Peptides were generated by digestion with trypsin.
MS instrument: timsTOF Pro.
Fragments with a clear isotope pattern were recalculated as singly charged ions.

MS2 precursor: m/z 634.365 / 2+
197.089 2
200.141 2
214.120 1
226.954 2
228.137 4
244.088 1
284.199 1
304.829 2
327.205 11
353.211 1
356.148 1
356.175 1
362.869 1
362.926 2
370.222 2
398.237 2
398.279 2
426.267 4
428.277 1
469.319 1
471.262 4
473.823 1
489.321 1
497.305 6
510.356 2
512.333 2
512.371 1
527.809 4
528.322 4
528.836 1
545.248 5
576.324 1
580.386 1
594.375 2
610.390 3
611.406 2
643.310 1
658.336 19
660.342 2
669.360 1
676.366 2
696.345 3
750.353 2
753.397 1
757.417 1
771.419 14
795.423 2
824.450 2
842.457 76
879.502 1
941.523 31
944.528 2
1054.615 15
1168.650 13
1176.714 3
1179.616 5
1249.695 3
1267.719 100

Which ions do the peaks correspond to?
545.248 y4, 658.336 y5 +L, 771.419 y6 +I, 842.457 y7 +A, 941.523 y8 +V, 471.262 y8²⁺, 1054.615 y9 +L, 527.809 y9²⁺, 1168.650 y10 +N, 214.120 b2 +VN, 327.205 b3 +L, 426.267 b4 +V, 497.305 b5 +A, 610.390 b6 +I, 753.397 y6-H2O, 824.450 y7-H2O, 576.324 y10-NH3²⁺, 197.089 b2-NH3, 398.279 a4, 1267.719 precursor, 284.199 internal LVA, 398.237 internal NLVA

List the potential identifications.
VNLVAILC(+57.02)THK
Reliability: very high, 99%

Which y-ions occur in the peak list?
y4, y5, y6, y7, y8, y9 and y10.

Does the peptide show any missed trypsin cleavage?
No missed sites.